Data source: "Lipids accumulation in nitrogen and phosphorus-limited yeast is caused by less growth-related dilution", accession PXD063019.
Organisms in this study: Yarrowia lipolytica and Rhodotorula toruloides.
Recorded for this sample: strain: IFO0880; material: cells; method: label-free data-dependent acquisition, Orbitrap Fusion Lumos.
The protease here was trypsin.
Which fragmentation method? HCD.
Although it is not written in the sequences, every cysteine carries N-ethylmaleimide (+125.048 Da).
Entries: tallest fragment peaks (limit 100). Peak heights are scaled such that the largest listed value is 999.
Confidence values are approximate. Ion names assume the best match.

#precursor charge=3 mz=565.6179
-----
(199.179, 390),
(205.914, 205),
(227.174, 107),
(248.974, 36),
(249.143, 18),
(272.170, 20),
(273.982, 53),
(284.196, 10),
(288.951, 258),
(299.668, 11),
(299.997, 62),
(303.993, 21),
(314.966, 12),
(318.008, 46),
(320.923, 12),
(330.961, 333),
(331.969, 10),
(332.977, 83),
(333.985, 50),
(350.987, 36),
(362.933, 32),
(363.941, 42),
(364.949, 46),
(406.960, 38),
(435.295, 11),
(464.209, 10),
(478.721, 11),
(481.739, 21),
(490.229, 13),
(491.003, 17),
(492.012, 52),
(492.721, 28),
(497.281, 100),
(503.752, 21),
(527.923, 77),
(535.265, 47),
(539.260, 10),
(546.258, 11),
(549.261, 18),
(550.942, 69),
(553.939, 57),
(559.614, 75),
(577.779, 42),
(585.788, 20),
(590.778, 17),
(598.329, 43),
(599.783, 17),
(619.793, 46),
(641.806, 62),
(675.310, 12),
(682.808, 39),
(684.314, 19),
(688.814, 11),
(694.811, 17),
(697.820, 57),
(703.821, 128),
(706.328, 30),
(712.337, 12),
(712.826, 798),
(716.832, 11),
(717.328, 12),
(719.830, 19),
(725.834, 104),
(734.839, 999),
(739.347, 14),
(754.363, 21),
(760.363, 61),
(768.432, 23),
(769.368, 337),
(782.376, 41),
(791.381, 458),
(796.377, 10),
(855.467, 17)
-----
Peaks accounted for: 272.170 (y2 +PR), 497.281 (y4 +PQ), 249.143 (y4(2+)), 598.329 (y5 +T), 299.668 (y5(2+)), 768.432 (y7 +GI), 855.467 (y8 +S), 641.806 (y11(2+) +FE[+37.9469]L), 706.328 (y12(2+) +E), 734.839 (y13(2+) +G), 490.229 (y13(3+)), 791.381 (y14(2+) +L), 527.923 (y14(3+)), 227.174 (b2 +LL), 284.196 (b3 +G), 697.820 (y12-17(2+)), 725.834 (y13-18(2+)), 782.376 (y14-18(2+)), 199.179 (a2), 559.614 (parent-18(3+))
Leading candidate: LLGEFELSGITPQPR and a calcium ion in place of two protons (+37.947 Da), position not fixed by the fragments
Estimated probability: 0.90
Close rivals: none in contention